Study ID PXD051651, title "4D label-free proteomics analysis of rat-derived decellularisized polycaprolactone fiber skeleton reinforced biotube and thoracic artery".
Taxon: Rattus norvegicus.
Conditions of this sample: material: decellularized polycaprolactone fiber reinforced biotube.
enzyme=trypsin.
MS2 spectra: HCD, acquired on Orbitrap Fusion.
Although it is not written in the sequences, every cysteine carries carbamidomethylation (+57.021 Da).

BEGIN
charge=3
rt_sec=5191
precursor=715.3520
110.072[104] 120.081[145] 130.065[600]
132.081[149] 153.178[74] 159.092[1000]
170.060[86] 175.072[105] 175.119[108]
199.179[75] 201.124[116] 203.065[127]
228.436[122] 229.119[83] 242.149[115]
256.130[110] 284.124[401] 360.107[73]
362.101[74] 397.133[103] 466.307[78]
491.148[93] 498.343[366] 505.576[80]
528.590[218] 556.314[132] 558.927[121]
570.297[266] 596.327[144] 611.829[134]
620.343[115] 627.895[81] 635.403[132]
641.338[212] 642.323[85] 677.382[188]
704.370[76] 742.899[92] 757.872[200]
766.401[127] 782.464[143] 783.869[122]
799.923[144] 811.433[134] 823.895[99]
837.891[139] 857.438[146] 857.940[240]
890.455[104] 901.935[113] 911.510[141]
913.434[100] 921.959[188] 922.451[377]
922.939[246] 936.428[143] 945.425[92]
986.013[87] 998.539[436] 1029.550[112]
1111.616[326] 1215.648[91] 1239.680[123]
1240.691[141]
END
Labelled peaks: 175.119 = y1 +R, 498.343 = y4 +PLL, 635.403 = y5 +H, 782.464 = y6 +F, 911.510 = y7 +E, 998.539 = y8 +S, 1111.616 = y9 +L, 556.314 = y9 2+, 1239.680 = y10 +Q, 620.343 = y10 2+, 799.923 = y13 2+ +DML, 857.438 = y14 2+ +D, 921.959 = y15 2+ +E, 203.065 = b2 +DS, 611.829 = y10-NH3 2+, 913.434 = y15-NH3 2+, 284.124 = b3-H2O, 175.072 = a2, 362.101 = internal DDM, 110.072 = immonium H, 120.081 = immonium F, 857.940 = y14 2+ 13C, 1240.691 = y10 13C
Best candidate: DSVEDDMLQLSEFHPLLR (prob. 99%)
Error: +4.0 ppm
Protein's organism: Rattus norvegicus
Stretches of unproven order: D1-S2, D6-L8, P15-L17